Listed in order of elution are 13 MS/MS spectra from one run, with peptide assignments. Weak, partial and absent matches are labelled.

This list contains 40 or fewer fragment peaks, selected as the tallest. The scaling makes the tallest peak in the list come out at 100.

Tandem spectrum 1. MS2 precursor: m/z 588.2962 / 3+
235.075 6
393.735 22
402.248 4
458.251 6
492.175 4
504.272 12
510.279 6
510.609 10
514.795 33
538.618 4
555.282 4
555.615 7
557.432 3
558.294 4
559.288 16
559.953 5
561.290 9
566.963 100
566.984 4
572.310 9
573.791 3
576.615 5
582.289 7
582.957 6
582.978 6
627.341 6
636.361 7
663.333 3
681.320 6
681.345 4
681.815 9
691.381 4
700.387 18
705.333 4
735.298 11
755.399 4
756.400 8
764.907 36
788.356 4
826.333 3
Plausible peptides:
1. SM(+15.99)EQKDIELRDVQR (0.99)
Mods: oxidation on M2 | Elemental formula: C71H123N23O27S | Calculated monoisotopic mass: 1761.8679 Da | Share of listed intensity explained: 70% | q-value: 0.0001 | Observed mass: 1761.867 Da
Peak assignments: b2 at 235.075, y6++ at 393.735, y3 at 402.248, y7++ at 458.251, b4 at 492.175, y8++ at 514.795, y13+++ at 559.288, precursor-CH4SO+++ at 566.963, y9++ at 572.310, precursor-H2O+++ at 582.289, y10++ at 636.361, b11++ at 681.320, y11-H2O++ at 691.381, y11++ at 700.387, b6 at 735.298, y12-NH3++ at 756.400, y12++ at 764.907

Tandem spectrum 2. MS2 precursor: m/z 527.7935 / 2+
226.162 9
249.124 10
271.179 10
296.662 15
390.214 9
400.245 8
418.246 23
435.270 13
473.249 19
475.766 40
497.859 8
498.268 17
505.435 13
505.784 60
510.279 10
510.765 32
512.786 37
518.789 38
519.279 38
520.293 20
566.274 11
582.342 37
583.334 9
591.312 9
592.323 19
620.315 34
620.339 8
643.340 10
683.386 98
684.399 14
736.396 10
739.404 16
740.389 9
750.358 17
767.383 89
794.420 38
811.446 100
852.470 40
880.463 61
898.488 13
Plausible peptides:
1. SRQTFFIR (0.99)
Mods: none | Elemental formula: C48H75N15O12 | Calculated monoisotopic mass: 1053.5720 Da | Share of listed intensity explained: 68% | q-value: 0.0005 | Observed mass: 1053.572 Da
Peak assignments: TF internal at 249.124, y2-NH3 at 271.179, y3-NH3 at 418.246, y3 at 435.270, b4 at 473.249, y7-NH3++ at 475.766, precursor-H2O++ at 518.789, precursor-NH3++ at 519.279, y4 at 582.342, a5 at 592.323, b5 at 620.315, y5 at 683.386, b6-NH3 at 750.358, b6 at 767.383, y6-NH3 at 794.420, y6 at 811.446, a7 at 852.470, b7 at 880.463

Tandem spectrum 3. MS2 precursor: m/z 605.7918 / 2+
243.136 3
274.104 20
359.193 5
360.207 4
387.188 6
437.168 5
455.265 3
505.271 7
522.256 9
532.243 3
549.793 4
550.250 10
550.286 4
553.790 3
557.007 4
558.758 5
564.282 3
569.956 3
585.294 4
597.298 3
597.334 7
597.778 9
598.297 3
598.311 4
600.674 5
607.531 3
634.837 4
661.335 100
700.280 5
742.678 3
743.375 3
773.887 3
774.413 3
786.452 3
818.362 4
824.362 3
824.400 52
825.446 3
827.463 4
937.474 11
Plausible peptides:
1. SGEIYPIM(+15.99)ER (0.90)
Mods: oxidation on M8 | Elemental formula: C52H83N13O18S | Calculated monoisotopic mass: 1209.5700 Da | Share of listed intensity explained: 67% | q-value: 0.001 | Observed mass: 1209.569 Da
Peak assignments: EI internal at 243.136, b3 at 274.104, a4 at 359.193, b4 at 387.188, a5 at 522.256, b5-H2O at 532.243, b5 at 550.250, y4 at 564.282, y5-CH4SO at 597.334, y5 at 661.335, y6 at 824.400, y7 at 937.474

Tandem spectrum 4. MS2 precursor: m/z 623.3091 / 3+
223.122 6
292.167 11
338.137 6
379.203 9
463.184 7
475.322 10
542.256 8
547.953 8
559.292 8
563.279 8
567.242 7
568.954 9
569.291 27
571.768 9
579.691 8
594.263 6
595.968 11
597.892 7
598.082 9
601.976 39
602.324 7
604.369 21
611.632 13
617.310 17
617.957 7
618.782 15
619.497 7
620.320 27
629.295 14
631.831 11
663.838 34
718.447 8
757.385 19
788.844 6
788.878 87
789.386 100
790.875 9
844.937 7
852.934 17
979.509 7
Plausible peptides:
1. YKSYSPYDM(+15.99)LESIKK (0.99)
Mods: oxidation on M9 | Elemental formula: C85H130N18O27S | Calculated monoisotopic mass: 1866.9074 Da | Share of listed intensity explained: 69% | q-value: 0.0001 | Observed mass: 1866.905 Da
Peak assignments: b2 at 292.167, SYS internal at 338.137, b3 at 379.203, SPYD internal at 463.184, y4 at 475.322, b4 at 542.256, y9-NH3++ at 563.279, b9-H2O++ at 567.242, y14+++ at 568.954, precursor-CH4SO+++ at 601.976, y5 at 604.369, precursor-H2O+++ at 617.310, y10++ at 620.320, b5 at 629.295, y11++ at 663.838, b13-NH3++ at 788.844, y13++ at 788.878, y13++ 13C at 789.386, y14++ at 852.934, y8 at 979.509

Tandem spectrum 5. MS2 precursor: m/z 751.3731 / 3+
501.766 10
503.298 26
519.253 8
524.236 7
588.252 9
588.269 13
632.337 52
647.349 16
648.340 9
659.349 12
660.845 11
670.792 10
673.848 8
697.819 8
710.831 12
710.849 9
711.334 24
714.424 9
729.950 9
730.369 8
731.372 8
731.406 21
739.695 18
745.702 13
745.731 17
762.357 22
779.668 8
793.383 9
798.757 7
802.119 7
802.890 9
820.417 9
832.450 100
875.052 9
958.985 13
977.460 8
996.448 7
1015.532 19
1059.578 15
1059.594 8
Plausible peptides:
1. SPVTYVDQSSENITVETLNR (0.90)
Mods: none | Elemental formula: C95H154N26O37 | Calculated monoisotopic mass: 2251.0968 Da | Share of listed intensity explained: 46% | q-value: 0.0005 | Observed mass: 2251.097 Da
Peak assignments: y4 at 503.298, y5 at 632.337, b6 at 647.349, y6 at 731.406, precursor-NH3+++ at 745.702, b7 at 762.357, y7 at 832.450, b9 at 977.460, y9 at 1059.578

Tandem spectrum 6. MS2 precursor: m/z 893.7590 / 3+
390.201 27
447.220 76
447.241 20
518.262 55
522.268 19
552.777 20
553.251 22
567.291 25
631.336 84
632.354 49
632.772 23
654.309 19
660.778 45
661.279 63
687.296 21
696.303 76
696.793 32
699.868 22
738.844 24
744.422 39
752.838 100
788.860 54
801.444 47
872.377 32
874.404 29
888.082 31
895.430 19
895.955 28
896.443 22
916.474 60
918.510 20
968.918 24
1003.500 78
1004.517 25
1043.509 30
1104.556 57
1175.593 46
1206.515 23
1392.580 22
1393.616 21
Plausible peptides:
1. FVSSSSGGYGGGYGGALATSDGLLAGNEK (0.90)
Mods: none | Elemental formula: C115H175N31O43 | Calculated monoisotopic mass: 2678.2460 Da | Share of listed intensity explained: 47% | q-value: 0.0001 | Observed mass: 2678.255 Da
Peak assignments: y3 at 390.201, y4 at 447.220, y5 at 518.262, y11++ at 552.777, y6 at 631.336, y15-H2O++ at 699.868, y7 at 744.422, y8 at 801.444, b9 at 872.377, precursor-NH3+++ at 888.082, y20-H2O++ at 895.430, y9 at 916.474, y10 at 1003.500, y11 at 1104.556, y12 at 1175.593, b13 at 1206.515

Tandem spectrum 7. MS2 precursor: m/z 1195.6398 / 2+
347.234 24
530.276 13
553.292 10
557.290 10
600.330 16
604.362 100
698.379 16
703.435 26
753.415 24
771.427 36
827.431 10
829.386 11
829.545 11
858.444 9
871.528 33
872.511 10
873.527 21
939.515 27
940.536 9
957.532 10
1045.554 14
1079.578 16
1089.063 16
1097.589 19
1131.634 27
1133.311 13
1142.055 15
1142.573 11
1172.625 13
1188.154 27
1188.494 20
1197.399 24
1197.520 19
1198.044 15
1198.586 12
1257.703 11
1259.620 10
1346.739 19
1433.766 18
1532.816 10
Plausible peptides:
1. TISEVQLSVSAGSPYPAVGSLTVK (0.90)
Mods: none | Elemental formula: C106H176N26O36 | Calculated monoisotopic mass: 2389.2741 Da | Share of listed intensity explained: 57% | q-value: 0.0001 | Observed mass: 2389.265 Da
Peak assignments: y3 at 347.234, b5 at 530.276, y6 at 604.362, y7 at 703.435, b7-H2O at 753.415, b7 at 771.427, b8 at 858.444, y9 at 871.528, b9-H2O at 939.515, b9 at 957.532, y22-H2O++ at 1079.578, b11-H2O at 1097.589, y11 at 1131.634, b12 at 1172.625, y13-H2O at 1257.703, y14 at 1346.739, y15 at 1433.766, y16 at 1532.816

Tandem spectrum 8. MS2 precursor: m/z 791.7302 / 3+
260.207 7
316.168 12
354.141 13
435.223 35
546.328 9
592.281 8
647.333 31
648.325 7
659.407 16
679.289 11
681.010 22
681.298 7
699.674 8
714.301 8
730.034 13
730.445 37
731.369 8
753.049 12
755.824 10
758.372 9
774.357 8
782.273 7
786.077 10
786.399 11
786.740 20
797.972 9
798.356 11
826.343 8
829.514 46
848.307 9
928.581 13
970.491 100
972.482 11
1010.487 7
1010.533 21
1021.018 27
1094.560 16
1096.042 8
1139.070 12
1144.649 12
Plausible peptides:
1. (-17.03)-QQNPNGGFSSTQDTVVALQALSK (0.90)
Mods: cyclisation to pyroglutamate on the N-terminus | Elemental formula: C101H161N29O37 | Calculated monoisotopic mass: 2372.1608 Da | Share of listed intensity explained: 30% | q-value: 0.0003 | Observed mass: 2372.169 Da
Peak assignments: b3 at 354.141, y5 at 546.328, y6 at 659.407, b7 at 679.289, y7 at 730.445, a8 at 798.356, b8 at 826.343, y8 at 829.514, y9 at 928.581, y20++ at 1010.533, y11 at 1144.649

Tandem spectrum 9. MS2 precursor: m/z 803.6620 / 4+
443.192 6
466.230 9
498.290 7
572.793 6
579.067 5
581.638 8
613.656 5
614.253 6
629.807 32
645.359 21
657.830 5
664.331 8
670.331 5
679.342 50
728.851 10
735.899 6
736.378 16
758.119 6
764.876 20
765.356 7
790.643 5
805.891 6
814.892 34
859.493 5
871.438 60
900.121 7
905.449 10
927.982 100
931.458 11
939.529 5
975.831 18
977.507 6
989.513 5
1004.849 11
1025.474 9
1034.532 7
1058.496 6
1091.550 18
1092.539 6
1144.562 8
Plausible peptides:
1. LSSPLFGNDVNNVLLTAEYQTSNRFHFK (0.90)
Mods: none | Elemental formula: C145H219N39O44 | Calculated monoisotopic mass: 3210.6098 Da | Share of listed intensity explained: 53% | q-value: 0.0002 | Observed mass: 3210.619 Da
Peak assignments: b5 at 498.290, b6 at 645.359, y10++ at 664.331, y11++ at 728.851, y13-H2O++ at 805.891, y13++ at 814.892, y14++ at 871.438, y23+++ at 905.449, y15++ at 927.982, b9 at 931.458, y16++ at 977.507, y17++ at 1034.532, y18++ at 1091.550, b11 at 1144.562

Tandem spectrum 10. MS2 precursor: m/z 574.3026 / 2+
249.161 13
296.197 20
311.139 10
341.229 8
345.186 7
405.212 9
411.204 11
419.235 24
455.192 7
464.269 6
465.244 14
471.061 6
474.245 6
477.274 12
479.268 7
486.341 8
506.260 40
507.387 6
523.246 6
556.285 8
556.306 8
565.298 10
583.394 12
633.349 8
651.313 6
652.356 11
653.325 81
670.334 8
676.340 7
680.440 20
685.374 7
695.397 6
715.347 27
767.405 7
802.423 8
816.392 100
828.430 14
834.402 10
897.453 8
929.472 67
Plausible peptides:
1. VTIYFSGFLT (0.60)
2. anything else (0.40)
Observed mass: 1146.591 Da
Peak assignments: b3-H2O at 296.197, YF internal at 311.139, SGFL internal at 405.212, y4-H2O at 419.235, YFSG internal at 455.192, b4 at 477.274, y5-H2O at 506.260, precursor-H2O++ at 565.298, y6-H2O at 653.325, y7-H2O at 816.392, y7 at 834.402, b8-H2O at 897.453, y8-H2O at 929.472

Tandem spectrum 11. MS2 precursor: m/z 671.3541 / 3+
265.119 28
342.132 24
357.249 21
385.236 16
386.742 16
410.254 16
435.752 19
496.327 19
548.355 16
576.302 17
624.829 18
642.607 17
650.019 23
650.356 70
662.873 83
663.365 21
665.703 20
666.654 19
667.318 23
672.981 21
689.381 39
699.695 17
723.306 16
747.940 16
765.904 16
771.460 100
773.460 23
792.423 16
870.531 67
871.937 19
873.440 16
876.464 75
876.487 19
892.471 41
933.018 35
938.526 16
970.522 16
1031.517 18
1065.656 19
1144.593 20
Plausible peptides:
1. M(+15.99)LEENNLSFLKELLFR (0.90)
Mods: oxidation on M1 | Elemental formula: C91H146N22O27S | Calculated monoisotopic mass: 2011.0448 Da | Share of listed intensity explained: 15% | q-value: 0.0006 | Observed mass: 2011.040 Da
Peak assignments: y4 at 548.355, precursor-CH4SO+++ at 650.019, y14++ at 876.464, y15++ at 933.018, y8 at 1065.656

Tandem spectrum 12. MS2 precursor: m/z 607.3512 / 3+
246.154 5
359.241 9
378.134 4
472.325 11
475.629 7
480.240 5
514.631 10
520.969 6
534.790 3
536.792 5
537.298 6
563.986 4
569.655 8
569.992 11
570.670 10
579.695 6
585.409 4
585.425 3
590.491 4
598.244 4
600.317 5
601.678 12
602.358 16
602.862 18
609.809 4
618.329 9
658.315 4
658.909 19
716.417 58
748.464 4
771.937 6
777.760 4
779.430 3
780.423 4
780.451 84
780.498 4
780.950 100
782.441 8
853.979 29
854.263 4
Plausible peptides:
1. LFQDLGRLEYLLLAR (0.99)
Mods: none | Elemental formula: C85H138N22O22 | Calculated monoisotopic mass: 1819.0356 Da | Share of listed intensity explained: 80% | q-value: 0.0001 | Observed mass: 1819.032 Da
Peak assignments: y2 at 246.154, y3 at 359.241, y4 at 472.325, b9++ at 536.792, y14+++ at 569.655, y14+++ 13C at 569.992, y5 at 585.409, precursor-NH3+++ at 601.678, y10++ at 602.358, y10++ 13C at 602.862, b10-NH3++ at 609.809, b10++ at 618.329, y11++ at 658.909, y12++ at 716.417, y6 at 748.464, y13-NH3++ at 771.937, b13-NH3++ at 779.430, y13++ at 780.451, y13++ 13C at 780.950, y14++ at 853.979

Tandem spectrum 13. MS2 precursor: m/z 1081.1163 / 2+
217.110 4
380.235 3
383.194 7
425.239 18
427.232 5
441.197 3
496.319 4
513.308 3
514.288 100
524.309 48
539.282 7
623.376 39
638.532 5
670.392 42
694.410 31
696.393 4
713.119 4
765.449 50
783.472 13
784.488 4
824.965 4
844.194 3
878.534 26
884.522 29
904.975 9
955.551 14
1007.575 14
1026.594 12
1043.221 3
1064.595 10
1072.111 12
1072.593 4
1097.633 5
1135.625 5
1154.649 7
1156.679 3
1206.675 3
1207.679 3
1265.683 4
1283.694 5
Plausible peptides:
1. (-17.03)-QLSIVVAALEGAAATLRPVADL (0.99)
Mods: cyclisation to pyroglutamate on the N-terminus | Elemental formula: C97H165N25O30 | Calculated monoisotopic mass: 2160.2154 Da | Share of listed intensity explained: 88% | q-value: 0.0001 | Observed mass: 2160.218 Da
Peak assignments: PVAD internal at 383.194, b4 at 425.239, y5 at 514.288, b5 at 524.309, b6 at 623.376, y6 at 670.392, b7 at 694.410, b8 at 765.449, y7 at 783.472, b9 at 878.534, y8 at 884.522, y9 at 955.551, b10 at 1007.575, y10 at 1026.594, b11 at 1064.595, precursor-H2O++ at 1072.111, precursor-NH3++ at 1072.593, y11 at 1097.633, b12 at 1135.625, y12 at 1154.649, b13 at 1206.675, b13 13C at 1207.679, y13-H2O at 1265.683, y13 at 1283.694

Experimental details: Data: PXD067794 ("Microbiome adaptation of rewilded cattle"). Derived from Bos taurus. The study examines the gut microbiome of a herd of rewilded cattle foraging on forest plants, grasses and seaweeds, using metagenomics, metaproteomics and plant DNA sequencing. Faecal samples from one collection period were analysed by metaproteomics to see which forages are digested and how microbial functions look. Experimental condition: material: feces; setting: rewilded free-ranging herd, forest and coastal foraging; extract: microbial cell protein, in-gel tryptic digest. Digestion of the proteins employed trypsin. Acquisition instrument: timsTOF Pro.